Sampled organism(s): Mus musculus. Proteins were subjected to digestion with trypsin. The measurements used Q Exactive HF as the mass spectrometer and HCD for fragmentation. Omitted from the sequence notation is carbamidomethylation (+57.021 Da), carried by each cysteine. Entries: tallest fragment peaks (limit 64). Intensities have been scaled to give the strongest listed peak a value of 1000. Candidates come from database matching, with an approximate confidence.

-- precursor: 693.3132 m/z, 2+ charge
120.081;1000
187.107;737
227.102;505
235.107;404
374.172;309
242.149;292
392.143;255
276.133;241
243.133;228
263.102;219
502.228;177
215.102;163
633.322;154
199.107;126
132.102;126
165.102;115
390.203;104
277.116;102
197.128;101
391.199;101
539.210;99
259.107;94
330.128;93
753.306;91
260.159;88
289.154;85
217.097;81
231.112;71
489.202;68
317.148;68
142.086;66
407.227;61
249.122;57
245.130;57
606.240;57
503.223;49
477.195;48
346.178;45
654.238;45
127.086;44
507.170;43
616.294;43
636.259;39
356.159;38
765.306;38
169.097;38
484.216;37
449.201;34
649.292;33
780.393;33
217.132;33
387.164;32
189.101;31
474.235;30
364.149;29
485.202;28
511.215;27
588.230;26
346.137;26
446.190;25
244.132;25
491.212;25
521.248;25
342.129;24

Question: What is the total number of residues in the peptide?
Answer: Residues: 11.

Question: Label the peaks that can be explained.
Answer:
m/z 132.102: y1 +L
m/z 260.159: y2 +Q
m/z 407.227: y3 +F
m/z 633.322: y5 +PE
m/z 780.393: y6 +F
m/z 215.102: b2 +DV
m/z 330.128: b3 +N(+0.98)
m/z 477.195: b4 +F
m/z 606.240: b5 +E
m/z 753.306: b6 +F
m/z 242.149: y2-H2O
m/z 243.133: y2-NH3
m/z 390.203: y3-NH3
m/z 616.294: y5-NH3
m/z 588.230: b5-H2O
m/z 187.107: a2
m/z 449.201: a4
m/z 199.107: internal-PE-CO
m/z 217.132: internal-FP-CO
m/z 227.102: internal-PE
m/z 235.107: internal-N(+0.98)F-CO
m/z 245.130: internal-FP
m/z 249.122: internal-FE-CO
m/z 259.107: internal-FE-H2O
m/z 263.102: internal-N(+0.98)F
m/z 276.133: internal-FQ
m/z 277.116: internal-FE
m/z 356.159: internal-EFP-H2O
m/z 374.172: internal-EFP
m/z 392.143: internal-N(+0.98)FE
m/z 491.212: internal-VN(+0.98)FE
m/z 502.228: internal-PEFQ
m/z 539.210: internal-N(+0.98)FEF
m/z 120.081: imm F

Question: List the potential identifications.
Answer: DVN(+0.98)FEFPEFQL - 99%

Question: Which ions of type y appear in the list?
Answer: y1, y2, y3, y5 and y6.

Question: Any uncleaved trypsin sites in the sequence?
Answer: No site was missed.

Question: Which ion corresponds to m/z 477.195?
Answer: At m/z 477.195: b4, corresponding to the first 4 residues (DVNF), charge 1+.

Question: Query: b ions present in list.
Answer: b2, b3, b4, b5 and b6.